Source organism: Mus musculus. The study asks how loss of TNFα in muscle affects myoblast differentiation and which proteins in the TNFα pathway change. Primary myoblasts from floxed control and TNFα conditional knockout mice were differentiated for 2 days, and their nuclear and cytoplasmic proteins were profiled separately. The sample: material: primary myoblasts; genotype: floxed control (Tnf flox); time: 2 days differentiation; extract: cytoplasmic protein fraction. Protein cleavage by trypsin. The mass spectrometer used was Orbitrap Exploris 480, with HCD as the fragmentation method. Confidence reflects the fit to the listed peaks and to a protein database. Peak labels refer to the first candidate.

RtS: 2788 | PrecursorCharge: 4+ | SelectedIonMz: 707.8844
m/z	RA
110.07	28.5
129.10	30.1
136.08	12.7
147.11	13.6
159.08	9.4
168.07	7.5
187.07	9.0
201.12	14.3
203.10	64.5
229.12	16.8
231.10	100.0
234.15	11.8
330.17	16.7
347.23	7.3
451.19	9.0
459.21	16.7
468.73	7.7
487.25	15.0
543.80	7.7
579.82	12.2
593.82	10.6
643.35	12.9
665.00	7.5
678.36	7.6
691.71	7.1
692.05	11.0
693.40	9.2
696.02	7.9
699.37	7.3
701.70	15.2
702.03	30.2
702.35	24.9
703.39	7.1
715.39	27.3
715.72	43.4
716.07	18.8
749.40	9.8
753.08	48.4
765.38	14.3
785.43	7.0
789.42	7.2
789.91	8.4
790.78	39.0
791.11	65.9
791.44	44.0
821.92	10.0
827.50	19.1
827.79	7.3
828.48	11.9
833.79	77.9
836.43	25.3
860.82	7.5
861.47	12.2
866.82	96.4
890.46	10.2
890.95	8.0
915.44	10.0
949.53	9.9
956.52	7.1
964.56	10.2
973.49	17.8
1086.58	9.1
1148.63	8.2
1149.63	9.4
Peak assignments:
Imm-H	110.07
y1-H2O	129.10
y1	147.11
int AS	159.08
int IS	201.12
a2	203.10
int EV	229.12
b2	231.10
y2	234.15
b3	330.17
y3	347.23
b4	459.21
y9²⁺	543.80
y18³⁺	691.71
y18³⁺ M+1	692.05
b19³⁺	702.03
precursor-H2O⁴⁺	703.39
y19³⁺	715.39
y19³⁺ M+1	715.72
y20³⁺	753.08
b21³⁺	785.43
y21³⁺	790.78
y21³⁺ M+1	791.11
y22³⁺	833.79
y23³⁺	866.82
y8	949.53
y9	1086.58
Match: TEVEIIASRPTSTIIMHSHHLQISK (0.99)
Calculated mass: 2827.5014 Da; Mass error: +2.5 ppm; Explained intensity: 64%; Neutral mass: 2827.508 Da; Order taken from the database: T1-E2, S8-M16, S18-H19, H20-L21